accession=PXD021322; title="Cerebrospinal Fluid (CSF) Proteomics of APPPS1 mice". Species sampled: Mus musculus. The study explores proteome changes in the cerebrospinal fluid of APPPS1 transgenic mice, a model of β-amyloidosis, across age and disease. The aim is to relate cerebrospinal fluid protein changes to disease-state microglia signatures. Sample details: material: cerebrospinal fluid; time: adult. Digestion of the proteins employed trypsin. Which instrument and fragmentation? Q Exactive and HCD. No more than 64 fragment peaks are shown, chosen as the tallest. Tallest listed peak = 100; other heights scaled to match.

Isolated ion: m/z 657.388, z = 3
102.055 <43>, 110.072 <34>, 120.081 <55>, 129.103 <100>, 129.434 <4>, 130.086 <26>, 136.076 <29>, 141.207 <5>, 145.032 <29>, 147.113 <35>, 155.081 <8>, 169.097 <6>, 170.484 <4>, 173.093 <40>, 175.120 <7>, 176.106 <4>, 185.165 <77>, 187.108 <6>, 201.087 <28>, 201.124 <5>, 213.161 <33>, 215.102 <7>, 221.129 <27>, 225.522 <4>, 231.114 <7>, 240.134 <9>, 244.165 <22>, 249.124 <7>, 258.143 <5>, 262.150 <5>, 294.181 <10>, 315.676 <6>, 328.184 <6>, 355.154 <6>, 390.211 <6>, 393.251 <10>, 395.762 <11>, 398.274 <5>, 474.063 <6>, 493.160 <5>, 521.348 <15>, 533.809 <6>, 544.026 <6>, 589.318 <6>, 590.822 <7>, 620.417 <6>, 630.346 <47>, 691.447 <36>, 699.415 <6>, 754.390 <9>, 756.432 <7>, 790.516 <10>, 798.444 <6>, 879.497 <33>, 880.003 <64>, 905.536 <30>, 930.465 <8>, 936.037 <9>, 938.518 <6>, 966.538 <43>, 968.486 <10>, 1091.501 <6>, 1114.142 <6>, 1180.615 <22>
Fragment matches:
147.113 y1+ +K
294.181 y2+ +F
393.251 y3+ +V
521.348 y4+ +K
620.417 y5+ +V
691.447 y6+ +A
790.516 y7+ +V
395.762 y7++
905.536 y8+ +D
879.497 y17++
936.037 y18++ +L
213.161 b2+ +VL
328.184 b3+ +D
798.444 b8+
966.538 b10+ +PA
1180.615 b12+ +VD
590.822 b12++
129.103 y1-H2O+
130.086 y1-NH3+
185.165 a2+
169.097 int PA
187.108 int VD-CO
215.102 int VD
398.274 int VAVK
120.081 Imm-F
880.003 y17++ isotope
Proposed peptides:
#1 VLDAVRGSPAVDVAVKVFK (99%)
Intensity explained: 58%
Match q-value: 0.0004
Stretches of unproven order: A4-S8, P9-A10